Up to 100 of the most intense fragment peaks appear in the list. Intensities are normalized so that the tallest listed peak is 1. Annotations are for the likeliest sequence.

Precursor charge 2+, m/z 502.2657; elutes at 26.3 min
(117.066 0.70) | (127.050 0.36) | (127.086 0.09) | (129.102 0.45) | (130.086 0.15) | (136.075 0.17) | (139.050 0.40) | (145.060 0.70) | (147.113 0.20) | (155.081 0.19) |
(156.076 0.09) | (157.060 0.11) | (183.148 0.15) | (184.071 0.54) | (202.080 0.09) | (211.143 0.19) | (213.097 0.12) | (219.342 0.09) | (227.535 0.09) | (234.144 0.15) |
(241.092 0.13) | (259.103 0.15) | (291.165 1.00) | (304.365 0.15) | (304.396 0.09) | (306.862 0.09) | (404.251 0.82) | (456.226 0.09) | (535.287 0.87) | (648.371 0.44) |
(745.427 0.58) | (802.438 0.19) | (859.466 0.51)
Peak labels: y3 at 291.165 | y5 at 535.287 | y4 at 404.251 | a2 at 117.066 | b2 at 145.060 | y7 at 745.427 | b3-H2O at 184.071 | y9 at 859.466 | y1-H2O at 129.102 | y6 at 648.371 | b2-H2O at 127.050 | y1 at 147.113 | int(PL) at 211.143 | int(GP) at 155.081 | y8 at 802.438 | int(PL-CO) at 183.148 | y1-NH3 at 130.086 | y2 at 234.144 | b4 at 259.103 | b4-H2O at 241.092 | b3 at 202.080 | int(GP-CO) at 127.086
Putative IDs: {"GSGGPLMIGSK": "confident, 99%"}
PTMs: none
Elemental formula: C42H74N12O14S
Calculated monoisotopic mass: 1002.5168 Da
Mass error: +0.0 ppm
Bonds covered: 9 of 10
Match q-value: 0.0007

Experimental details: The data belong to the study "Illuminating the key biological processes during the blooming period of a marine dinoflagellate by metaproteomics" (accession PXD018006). Derived from Prorocentrum donghaiense. Recorded for this sample: material: cells (field phytoplankton); setting: coastal sea, dinoflagellate bloom area; extract: tryptic peptides, high-pH reversed-phase fraction. Cleaved with trypsin. Instrument: Q Exactive HF, HCD.